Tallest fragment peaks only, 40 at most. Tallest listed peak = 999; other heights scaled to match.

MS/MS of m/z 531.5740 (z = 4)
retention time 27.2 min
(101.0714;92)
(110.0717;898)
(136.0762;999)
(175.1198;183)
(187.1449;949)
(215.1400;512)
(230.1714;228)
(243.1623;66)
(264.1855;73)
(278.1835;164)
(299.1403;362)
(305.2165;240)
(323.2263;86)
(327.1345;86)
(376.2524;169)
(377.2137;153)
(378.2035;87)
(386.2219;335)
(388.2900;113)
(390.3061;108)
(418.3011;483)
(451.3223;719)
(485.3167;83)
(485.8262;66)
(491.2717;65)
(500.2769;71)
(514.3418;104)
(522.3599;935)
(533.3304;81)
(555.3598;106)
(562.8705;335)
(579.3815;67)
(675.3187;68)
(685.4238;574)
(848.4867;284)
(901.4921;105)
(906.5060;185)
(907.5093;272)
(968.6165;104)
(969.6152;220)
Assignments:
110.0717 immonium H
278.1835 b2^2+
305.2165 whole tag
377.2137 b4-H2O^2+
386.2219 b4^2+
390.3061 a1
418.3011 b1
451.3223 y1
491.2717 b6-H2O^2+
500.2769 b6^2+
514.3418 y4^2+
555.3598 b2
562.8705 y5^2+
Proposed peptides:
#1 (tmtpro)-LHTDLDPGSK(tmtpro)K(tmtpro) (99%)
Elemental formula: C76[13C]21H162N18[15N]6O27
Precursor error: +4.8 ppm
Intensity explained: 35%
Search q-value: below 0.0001

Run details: The sample comes from Mus musculus. The proteins had been digested by trypsin. The spectra were recorded on Orbitrap Fusion Lumos.